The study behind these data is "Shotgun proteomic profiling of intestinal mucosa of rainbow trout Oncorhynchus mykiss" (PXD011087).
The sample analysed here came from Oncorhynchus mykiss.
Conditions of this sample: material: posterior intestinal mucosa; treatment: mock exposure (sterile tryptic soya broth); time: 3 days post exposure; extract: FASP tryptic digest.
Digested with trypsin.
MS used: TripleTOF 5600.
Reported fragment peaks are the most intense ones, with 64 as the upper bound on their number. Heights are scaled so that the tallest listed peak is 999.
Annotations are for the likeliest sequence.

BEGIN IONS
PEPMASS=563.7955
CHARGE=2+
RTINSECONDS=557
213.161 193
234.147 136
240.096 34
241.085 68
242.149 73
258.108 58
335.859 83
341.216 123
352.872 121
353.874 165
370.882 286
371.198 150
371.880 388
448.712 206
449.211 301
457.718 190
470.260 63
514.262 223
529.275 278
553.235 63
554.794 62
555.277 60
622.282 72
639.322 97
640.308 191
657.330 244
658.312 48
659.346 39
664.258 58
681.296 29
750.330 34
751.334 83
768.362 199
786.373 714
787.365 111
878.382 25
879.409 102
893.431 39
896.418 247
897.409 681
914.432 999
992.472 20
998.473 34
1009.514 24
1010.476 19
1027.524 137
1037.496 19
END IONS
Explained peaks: 234.147 -> y2 | 371.198 -> y3 | 529.275 -> y5 | 657.330 -> y6 | 786.373 -> y7 | 914.432 -> y8 | 457.718 -> y8 2+ | 1027.524 -> y9 | 514.262 -> y9 2+ | 213.161 -> b2 | 341.216 -> b3 | 470.260 -> b4 | 893.431 -> b8 | 639.322 -> y6-H2O | 640.308 -> y6-NH3 | 768.362 -> y7-H2O | 896.418 -> y8-H2O | 897.409 -> y8-NH3 | 448.712 -> y8-H2O 2+ | 449.211 -> y8-NH3 2+ | 1009.514 -> y9-H2O | 1010.476 -> y9-NH3 | 554.794 -> precursor-H2O 2+ | 555.277 -> precursor-NH3 2+ | 240.096 -> internal QE-H2O | 242.149 -> internal LQ | 258.108 -> internal QE
Hits:
1. VLQEQGTHSK 0.99
Modified residues: none; Mass error: -1.2 ppm; Bond coverage: 7 of 9; Order not shown by the fragments: G6-T7, S9-K10